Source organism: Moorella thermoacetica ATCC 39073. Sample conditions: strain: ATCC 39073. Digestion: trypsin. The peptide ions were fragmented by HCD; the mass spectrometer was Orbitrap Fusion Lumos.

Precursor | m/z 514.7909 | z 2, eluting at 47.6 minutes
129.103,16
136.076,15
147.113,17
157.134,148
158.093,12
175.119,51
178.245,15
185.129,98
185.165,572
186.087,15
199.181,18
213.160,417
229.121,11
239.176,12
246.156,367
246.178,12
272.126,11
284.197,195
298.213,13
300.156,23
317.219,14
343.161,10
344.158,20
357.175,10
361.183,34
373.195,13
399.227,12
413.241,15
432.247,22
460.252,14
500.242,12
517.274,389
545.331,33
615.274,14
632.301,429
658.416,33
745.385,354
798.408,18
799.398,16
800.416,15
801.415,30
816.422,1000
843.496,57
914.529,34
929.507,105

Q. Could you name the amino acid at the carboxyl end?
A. It is arginine (R).

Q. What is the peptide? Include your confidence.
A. VLALDGVDAR (99%)

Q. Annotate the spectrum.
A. 816.422: y8; 185.165: a2; 632.301: y6; 213.160: b2; 517.274: y5; 246.156: y2; 745.385: y7; 284.197: b3; 929.507: y9; 175.119: y1; 361.183: y3; 300.156: internal ALD; 344.158: y3-NH3; 798.408: y8-H2O; 799.398: y8-NH3; 413.241: internal LALD; 615.274: y6-NH3; 460.252: y4; 298.213: internal LAL; 373.195: y7++; 500.242: y5-NH3; 158.093: y1-NH3; 272.126: internal DGV; 343.161: internal GVDA; 357.175: internal ALDG
Further peaks fit a co-eluting peptide: LAGQIIDAVK, 2+, precursor 514.31. Ions: 147.113: y1; 185.129: b2; 317.219: y3; 432.247: y4; 545.331: y5; 658.416: y6; 843.496: y8; 914.529: y9